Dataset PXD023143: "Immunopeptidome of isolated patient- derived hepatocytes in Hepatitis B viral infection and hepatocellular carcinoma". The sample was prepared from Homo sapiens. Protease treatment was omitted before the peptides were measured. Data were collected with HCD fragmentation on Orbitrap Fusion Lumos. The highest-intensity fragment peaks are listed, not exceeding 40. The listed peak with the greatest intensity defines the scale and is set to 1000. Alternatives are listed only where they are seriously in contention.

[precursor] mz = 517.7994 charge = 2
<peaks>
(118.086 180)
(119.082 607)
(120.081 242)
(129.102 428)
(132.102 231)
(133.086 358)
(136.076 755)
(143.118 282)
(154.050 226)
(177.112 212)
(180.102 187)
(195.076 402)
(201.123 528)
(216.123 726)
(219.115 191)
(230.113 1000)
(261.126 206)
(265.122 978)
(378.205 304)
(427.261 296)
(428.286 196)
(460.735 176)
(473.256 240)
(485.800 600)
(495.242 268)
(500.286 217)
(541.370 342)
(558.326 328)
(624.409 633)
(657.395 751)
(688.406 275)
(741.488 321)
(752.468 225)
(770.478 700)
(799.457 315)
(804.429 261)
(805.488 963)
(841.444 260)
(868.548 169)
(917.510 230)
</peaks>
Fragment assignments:
- 230.113: b2
- 265.122: y2
- 805.488: y7
- 657.395: b6
- 770.478: b7
- 485.800: p-CH4SO 2+
- 201.123: y2-CH4SO
- 558.326: b5
- 741.488: y7-CH4SO
- 378.205: y3
- 917.510: b8
- 752.468: b7-H2O
- 428.286: internal SKLV
- 118.086: y1
Best hit: TQSKLVIM[Oxidation]V [very strong, 99%]
Formula: C45H83N11O14S
Monoisotopic mass: 1033.5842 Da
Intensity explained: 46%
Bonds covered: 5 of 8
Source protein: Cas scaffolding protein family member 4 (CASS4, Q9NQ75)
Residues: 704-712
Species: Homo sapiens
Measured neutral mass: 1033.584 Da
Order not fixed by the main ion series: T1-Q2, S3-L5